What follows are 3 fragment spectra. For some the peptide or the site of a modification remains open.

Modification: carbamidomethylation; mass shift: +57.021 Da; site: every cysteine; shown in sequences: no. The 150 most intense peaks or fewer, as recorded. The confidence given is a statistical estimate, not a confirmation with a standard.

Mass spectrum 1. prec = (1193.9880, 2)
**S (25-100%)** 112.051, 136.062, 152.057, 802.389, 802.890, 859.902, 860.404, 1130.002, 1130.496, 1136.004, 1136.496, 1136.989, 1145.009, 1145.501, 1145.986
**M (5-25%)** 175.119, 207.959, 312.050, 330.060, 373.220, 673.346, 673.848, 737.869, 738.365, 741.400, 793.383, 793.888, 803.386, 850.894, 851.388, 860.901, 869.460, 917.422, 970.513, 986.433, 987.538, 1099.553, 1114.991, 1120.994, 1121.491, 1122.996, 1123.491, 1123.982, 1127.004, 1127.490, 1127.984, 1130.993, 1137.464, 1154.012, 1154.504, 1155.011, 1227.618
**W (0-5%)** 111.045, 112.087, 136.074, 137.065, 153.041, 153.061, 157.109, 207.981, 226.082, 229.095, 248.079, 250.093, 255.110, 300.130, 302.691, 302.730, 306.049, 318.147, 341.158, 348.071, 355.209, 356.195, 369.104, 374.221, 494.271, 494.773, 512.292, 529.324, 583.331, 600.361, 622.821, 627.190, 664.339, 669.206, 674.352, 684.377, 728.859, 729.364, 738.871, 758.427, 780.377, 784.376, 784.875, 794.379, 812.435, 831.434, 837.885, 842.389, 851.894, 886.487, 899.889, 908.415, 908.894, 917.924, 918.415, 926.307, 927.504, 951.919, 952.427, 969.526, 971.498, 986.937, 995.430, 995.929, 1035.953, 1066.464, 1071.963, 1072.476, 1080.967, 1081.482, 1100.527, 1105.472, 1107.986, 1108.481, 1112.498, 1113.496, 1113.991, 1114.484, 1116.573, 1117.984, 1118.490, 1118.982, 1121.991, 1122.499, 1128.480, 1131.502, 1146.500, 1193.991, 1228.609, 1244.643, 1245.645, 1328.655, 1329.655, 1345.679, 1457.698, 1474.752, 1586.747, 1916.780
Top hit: AGGNSS(+79.97)DDEETGAETGAGTARPTR
Chance of being right: 85%
Alternatives: AGGNS(+79.97)SDDEETGAETGAGTARPTR (confidence 15%)
Same sequence; the site is what is uncertain.
PTMs: phosphorylation on S6; Precursor mass error: -2.3 ppm; Protein's organism: Neurospora crassa; Observed mass: 2385.961 Da
Ions assigned, assuming the first:
precursor-H3PO4++: 1145.009
precursor-H3PO4++ isotope: 1145.501
y16++: 802.389
y17++: 859.902
y16++ isotope: 802.890
y17++ isotope: 860.404
y3: 373.220
y16-H2O++: 793.383
y1: 175.119
y14++: 673.346
y15++: 737.869
y16-H2O++ isotope: 793.888
y16++ 2nd isotope: 803.386
y10: 987.538
y18++: 917.422
y15++ isotope: 738.365
y17++ 2nd isotope: 860.901
y10-NH3: 970.513
y14++ isotope: 673.848
y17-H2O++ isotope: 851.388
y7-NH3: 741.400
y17-H2O++: 850.894
y9-NH3: 869.460
y13-NH3: 1227.618
y11-NH3: 1099.553
y22-H3PO4++: 1080.967
y18++ isotope: 917.924
y9: 886.487
b4: 300.130
y7: 758.427
y14-NH3: 1328.655
y15-NH3++: 729.364
y13++: 622.821
y14: 1345.679
y18-NH3++: 908.894
R-NH3 immonium: 112.087
y19-H3PO4++: 951.919
y14-NH3 isotope: 1329.655
y3 isotope: 374.221
precursor++: 1193.991
y3-NH3: 356.195
y15-NH3: 1457.698
y4: 529.324
y17-H2O++ 2nd isotope: 851.894
y20-H3PO4++: 995.430
y11: 1116.573
y5: 600.361
y13: 1244.643
y3-H2O: 355.209
y19-H3PO4++ isotope: 952.427
y15-H2O++: 728.859
y8-NH3: 812.435
y14-H2O++: 664.339
y18-H2O++: 908.415
y20-H3PO4++ isotope: 995.929
b21-H3PO4: 1916.780
y13 isotope: 1245.645
y10-H2O: 969.526
y5-NH3: 583.331
y4-NH3: 512.292
y16-NH3: 1586.747
internal GGN: 229.095
y1-H2O: 157.109
y15++ 2nd isotope: 738.871
y14++ 2nd isotope: 674.352
y6-NH3: 684.377

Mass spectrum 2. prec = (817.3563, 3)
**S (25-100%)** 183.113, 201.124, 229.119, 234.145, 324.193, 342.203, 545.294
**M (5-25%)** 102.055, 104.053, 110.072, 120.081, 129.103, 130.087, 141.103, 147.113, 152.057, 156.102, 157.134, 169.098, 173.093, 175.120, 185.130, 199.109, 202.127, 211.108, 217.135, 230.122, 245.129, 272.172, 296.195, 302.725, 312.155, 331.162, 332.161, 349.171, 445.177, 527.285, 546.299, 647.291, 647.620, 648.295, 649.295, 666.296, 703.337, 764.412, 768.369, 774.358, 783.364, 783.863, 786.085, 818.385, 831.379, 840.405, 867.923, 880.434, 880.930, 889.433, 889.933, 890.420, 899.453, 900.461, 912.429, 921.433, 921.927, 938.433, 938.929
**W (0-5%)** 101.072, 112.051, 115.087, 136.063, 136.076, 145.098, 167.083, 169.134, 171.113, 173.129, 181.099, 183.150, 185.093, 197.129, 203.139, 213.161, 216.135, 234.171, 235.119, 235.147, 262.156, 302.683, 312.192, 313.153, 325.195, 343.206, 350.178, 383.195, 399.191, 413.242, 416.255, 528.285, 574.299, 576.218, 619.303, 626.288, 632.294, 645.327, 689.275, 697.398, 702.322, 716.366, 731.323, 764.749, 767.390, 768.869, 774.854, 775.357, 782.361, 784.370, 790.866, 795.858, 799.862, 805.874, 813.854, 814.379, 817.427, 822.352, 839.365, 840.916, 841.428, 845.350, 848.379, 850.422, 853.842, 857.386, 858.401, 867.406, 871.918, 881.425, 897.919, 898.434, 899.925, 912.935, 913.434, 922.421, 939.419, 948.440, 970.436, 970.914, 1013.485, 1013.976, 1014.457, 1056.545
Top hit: EVLAPFS(+79.97)M(+15.99)SHTNGRTT(+79.97)PVDSK
Chance of being right: 25%
Alternatives: EVLAPFSM(+15.99)S(+79.97)HTNGRTT(+79.97)PVDSK (confidence 10%); EVLAPFSM(+15.99)SHT(+79.97)NGRTT(+79.97)PVDSK (confidence 10%); EVLAPFS(+79.97)M(+15.99)S(+79.97)HTNGRTTPVDSK (confidence 10%)
Same sequence; the site is what is uncertain.
Observed mass: 2449.047 Da
Ions assigned, assuming the first:
a2: 201.124
b2: 229.119
y2: 234.145
b3-H2O: 324.193
y5: 545.294
b3: 342.203
y1-H2O: 129.103
b2-H2O: 211.108
internal PF-CO: 217.135
H immonium: 110.072
y3: 349.171
y5-H2O: 527.285
b2 isotope: 230.122
y5 isotope: 546.299
a1: 102.055
F immonium: 120.081
y1: 147.113
a2 isotope: 202.127
M immonium: 104.053
y1-NH3: 130.087
internal LA-CO: 157.134
internal PVD: 312.155
internal AP-CO: 141.103
y3-H2O: 331.162
internal LA: 185.130
internal PF: 245.129
internal AP: 169.098
internal PV-CO: 169.134
b3 isotope: 343.206
y2-H2O: 216.135
y5-H2O isotope: 528.285
internal PVDS: 399.191
b3-H2O isotope: 325.195
y14++: 813.854
internal PV: 197.129
y2 isotope: 235.147
y10-H3PO4: 1056.545
internal VL: 213.161
y3 isotope: 350.178
y13-H2O++: 731.323
b4: 413.242

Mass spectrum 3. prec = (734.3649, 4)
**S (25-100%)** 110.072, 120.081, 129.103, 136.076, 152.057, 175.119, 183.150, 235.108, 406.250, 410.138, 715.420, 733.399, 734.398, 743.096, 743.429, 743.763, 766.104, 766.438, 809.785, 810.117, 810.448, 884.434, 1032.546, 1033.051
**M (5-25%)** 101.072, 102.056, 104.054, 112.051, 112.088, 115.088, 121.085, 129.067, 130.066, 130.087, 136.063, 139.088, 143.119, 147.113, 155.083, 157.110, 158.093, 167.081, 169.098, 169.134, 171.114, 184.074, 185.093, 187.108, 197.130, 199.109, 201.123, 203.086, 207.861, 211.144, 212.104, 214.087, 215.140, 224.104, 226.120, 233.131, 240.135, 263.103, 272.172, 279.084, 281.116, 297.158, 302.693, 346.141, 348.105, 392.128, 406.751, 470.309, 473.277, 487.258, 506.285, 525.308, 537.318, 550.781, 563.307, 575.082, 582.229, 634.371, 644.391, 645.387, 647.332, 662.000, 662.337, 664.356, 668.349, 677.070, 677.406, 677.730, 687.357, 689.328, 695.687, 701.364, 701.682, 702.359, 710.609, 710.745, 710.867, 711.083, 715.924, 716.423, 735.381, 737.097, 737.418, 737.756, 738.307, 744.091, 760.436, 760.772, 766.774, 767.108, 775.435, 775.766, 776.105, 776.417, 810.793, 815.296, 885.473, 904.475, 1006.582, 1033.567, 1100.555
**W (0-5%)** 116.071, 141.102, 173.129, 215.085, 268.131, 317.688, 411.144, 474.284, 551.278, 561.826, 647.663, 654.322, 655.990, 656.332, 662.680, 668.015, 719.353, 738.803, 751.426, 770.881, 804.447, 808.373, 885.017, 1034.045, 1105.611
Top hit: DFM(+15.99)MS(+79.97)PTGSVISRPPLPVDANRPVVR
Chance of being right: 55%
Alternatives: DFM(+15.99)MSPTGS(+79.97)VISRPPLPVDANRPVVR (confidence 15%); DFM(+15.99)MSPTGSVIS(+79.97)RPPLPVDANRPVVR (confidence 10%); DFM(+15.99)MSPT(+79.97)GSVISRPPLPVDANRPVVR (confidence 5%)
Same sequence; the site is what is uncertain.
Protein's organism: Neurospora crassa; Observed mass: 2933.430 Da
Ions assigned, assuming the first:
F immonium: 120.081
y21+++: 743.096
y1: 175.119
y21+++ isotope: 743.429
y7++: 406.250
a2: 235.108
y21+++ 2nd isotope: 743.763
y13++: 715.420
b3: 410.138
b2: 263.103
y7++ isotope: 406.751
y19+++ isotope: 677.406
y19+++: 677.070
y21+++ 3rd isotope: 744.091
M immonium: 104.054
R-NH3 immonium: 112.088
b3-CH4SO: 346.141
y13++ isotope: 715.924
y20+++ isotope: 711.083
y19-NH3++: 1006.582
F immonium isotope: 121.085
y4: 470.309
y13++ 2nd isotope: 716.423
y20+++: 710.745
y1-H2O: 157.110
y1-NH3: 158.093
b3-H2O: 392.128
y10++: 561.826
b3 isotope: 411.144
y10-NH3: 1105.611
y16-NH3++: 885.017

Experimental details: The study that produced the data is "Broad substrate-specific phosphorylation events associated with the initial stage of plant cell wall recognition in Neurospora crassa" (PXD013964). Organism of origin: Neurospora crassa. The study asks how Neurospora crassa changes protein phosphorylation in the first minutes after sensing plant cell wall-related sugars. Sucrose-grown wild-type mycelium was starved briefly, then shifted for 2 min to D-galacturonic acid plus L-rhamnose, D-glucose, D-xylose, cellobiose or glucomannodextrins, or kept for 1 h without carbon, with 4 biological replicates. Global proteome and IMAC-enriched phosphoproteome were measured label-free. Sample conditions: strain: FGSC 2489; genotype: wild type; medium: Vogel's salts, pre-grown on 2% sucrose; treatment: D-galacturonic acid + L-rhamnose; dose: 1 mM each; time: 2 minute; extract: IMAC phosphopeptide enrichment. Digestion protease: trypsin. The measurements were made on Q Exactive.